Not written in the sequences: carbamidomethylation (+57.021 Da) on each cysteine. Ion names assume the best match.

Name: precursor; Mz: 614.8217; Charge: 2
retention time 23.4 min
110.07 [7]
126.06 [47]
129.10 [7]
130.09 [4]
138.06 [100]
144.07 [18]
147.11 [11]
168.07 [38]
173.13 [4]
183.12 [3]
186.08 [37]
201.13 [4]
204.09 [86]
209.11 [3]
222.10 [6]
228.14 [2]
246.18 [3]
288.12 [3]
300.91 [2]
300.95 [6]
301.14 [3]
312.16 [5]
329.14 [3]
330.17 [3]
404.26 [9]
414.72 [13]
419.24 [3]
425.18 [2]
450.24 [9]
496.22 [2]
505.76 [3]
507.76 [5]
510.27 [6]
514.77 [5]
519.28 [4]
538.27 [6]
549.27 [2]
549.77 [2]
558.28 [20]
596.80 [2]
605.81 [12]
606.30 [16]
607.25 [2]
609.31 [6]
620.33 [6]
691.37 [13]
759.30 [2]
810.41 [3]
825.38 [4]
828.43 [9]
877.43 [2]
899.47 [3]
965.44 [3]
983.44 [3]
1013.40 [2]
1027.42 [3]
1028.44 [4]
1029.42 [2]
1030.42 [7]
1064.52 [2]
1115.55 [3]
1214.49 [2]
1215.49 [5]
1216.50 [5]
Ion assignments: Imm-H (110.07), y1-H2O (129.10), y1-NH3 (130.09), y1 (147.11), a2 (173.13), b2-H2O (183.12), b2 (201.13), y2 (246.18), internal-SEA (288.12), b3-H2O (312.16), b3 (330.17), y4 (404.26), y8^2 (414.72), internal-SEAH (425.18), y9^2 (450.24), y10-H2O^2 (505.76), a5 (510.27), y5 (519.28), b5 (538.27), y11-H2O^2 (549.27), y11-H2O^2 13C (549.77), y11^2 (558.28), parent-H2O^2 (605.81), b6 (609.31), y6 (620.33), y7 (691.37), b8 (825.38), y8 (828.43), y9 (899.47), b10-H2O (965.44), b11-H2O (1064.52), y11 (1115.55)
Assignment: ISEAHATN(deam)GTVK (0.99)
Mods: deamidation on N8 | Chemical formula: C51H85N15O20 | Matched intensity: 31% | Backbone bonds with an ion: 10 of 11 | Protein's organism: Carnobacterium divergens | Order taken from the database: G9-T10

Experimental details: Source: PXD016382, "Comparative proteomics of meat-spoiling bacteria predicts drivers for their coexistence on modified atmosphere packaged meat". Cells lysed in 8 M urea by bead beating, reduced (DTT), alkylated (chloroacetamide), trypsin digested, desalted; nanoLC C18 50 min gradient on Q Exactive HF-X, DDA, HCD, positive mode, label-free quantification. Recorded for this sample: material: bacterial cells; medium: meat simulation medium; time: exponential growth phase. Proteins were proteolysed with trypsin. Fragmentation: HCD; instrument: Q Exactive HF-X.